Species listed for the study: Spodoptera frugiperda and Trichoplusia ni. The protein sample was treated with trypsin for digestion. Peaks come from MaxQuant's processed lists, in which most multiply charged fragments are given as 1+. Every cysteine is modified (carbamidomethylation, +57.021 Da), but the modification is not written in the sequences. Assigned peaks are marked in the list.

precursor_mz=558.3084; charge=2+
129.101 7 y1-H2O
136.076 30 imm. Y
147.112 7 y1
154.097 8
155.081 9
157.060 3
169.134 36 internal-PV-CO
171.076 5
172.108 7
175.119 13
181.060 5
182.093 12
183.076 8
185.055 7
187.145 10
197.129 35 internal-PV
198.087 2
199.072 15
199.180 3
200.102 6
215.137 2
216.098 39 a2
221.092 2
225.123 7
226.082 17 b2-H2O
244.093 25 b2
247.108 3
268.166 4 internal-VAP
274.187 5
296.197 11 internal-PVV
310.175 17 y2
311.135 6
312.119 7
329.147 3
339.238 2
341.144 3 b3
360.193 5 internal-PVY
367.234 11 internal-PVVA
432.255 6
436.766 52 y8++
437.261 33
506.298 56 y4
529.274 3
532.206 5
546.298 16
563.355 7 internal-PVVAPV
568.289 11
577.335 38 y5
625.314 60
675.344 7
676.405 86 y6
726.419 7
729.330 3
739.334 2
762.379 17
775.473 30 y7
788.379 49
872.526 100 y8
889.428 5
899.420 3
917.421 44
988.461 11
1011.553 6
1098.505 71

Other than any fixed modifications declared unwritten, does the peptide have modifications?
No, none to report.

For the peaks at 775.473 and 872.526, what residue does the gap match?
Gap of 97.053 observed, consistent with residue mass 97.053 for proline (P).

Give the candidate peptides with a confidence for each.
NEPVVAPVYK
Certainty: secure, 99%

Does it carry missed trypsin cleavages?
None present.

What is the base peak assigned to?
It is y8 at m/z 872.526: the last 8 residues (PVVAPVYK), charge 1+.

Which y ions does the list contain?
y1, y2, y4, y5, y6, y7 and y8.